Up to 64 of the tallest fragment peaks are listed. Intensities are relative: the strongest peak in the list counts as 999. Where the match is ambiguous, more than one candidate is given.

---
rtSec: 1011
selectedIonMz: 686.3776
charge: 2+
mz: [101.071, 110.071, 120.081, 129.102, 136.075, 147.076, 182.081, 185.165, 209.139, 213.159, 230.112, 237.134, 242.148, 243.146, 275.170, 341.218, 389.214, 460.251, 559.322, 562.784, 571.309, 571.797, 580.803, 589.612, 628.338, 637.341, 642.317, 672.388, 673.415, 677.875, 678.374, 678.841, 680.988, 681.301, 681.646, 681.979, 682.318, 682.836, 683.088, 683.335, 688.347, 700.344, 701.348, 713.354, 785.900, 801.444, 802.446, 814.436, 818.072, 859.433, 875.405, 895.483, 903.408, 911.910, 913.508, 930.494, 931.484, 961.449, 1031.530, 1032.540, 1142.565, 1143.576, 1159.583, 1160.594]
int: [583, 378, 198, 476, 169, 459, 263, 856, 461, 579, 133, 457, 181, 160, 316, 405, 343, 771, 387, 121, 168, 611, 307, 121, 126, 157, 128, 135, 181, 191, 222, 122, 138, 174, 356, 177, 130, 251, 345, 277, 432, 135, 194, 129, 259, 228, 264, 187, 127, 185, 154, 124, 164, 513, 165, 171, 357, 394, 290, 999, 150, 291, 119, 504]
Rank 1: VLQTEELVANKQ (prob. 0.99)
Mods: none
Chemical formula: C59H102N16O21
Bond coverage: 10 of 11
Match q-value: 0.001
Source protein: Semenogelin-1 (SEMG1, P04279)
Location: 195-206
Protein's organism: Homo sapiens
Measured neutral mass: 1370.741 Da
Peptide ends: one end was not made by the enzyme
Fragment ions:
a2	185.17
y4	460.25
Imm-Q	101.07
b2	213.16
y1	147.08
b3	341.22
y5	559.32
y3	389.21
y2	275.17
y9	1031.53
y7	801.44
y8	930.49
b5	571.31
y10-17	1142.57
b6	700.34
y11-17^2+	628.34
b8-17	895.48
y10	1159.58

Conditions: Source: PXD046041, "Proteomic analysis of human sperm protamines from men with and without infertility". The biological source of the sample is Homo sapiens. Experimental condition: material: sperm; extract: acid-extracted protamines, gel bands of protamine 1 and 2. The protein sample was treated with chymotrypsin for digestion. Tandem mass spectra were obtained on Orbitrap Fusion Lumos.